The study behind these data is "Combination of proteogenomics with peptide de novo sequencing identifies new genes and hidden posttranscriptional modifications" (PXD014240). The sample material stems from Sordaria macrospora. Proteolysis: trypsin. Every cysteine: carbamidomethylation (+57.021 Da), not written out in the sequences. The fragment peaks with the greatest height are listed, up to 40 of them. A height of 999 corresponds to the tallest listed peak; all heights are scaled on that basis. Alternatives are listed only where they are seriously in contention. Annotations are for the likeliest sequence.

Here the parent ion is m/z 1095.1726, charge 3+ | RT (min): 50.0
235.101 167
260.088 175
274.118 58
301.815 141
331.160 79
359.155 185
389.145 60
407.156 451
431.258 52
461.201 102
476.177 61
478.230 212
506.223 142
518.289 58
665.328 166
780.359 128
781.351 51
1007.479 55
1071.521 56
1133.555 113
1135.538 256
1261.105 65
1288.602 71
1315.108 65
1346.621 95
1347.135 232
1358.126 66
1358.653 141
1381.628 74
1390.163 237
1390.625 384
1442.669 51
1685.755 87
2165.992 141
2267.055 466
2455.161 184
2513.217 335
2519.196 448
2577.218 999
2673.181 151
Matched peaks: {"431.258": "y4+", "518.289": "y5+ +S", "665.328": "y6+ +M(ox)", "780.359": "y7+ +D", "1007.479": "y9+ +NI", "1135.538": "y11+ +GA", "2519.196": "y25+", "1288.602": "y26++ +G", "407.156": "b4+", "506.223": "b5+ +V", "274.118": "b3-H2O+", "389.145": "b4-H2O+", "478.230": "a5+", "260.088": "int(SGD)", "359.155": "int(SGDV)"}
Top candidate: FSGDVSN(deam)GPGVTSGLREPTSSDGANIDM(ox)SNIGK
P(correct): 40%
Neutral mass: 3282.496 Da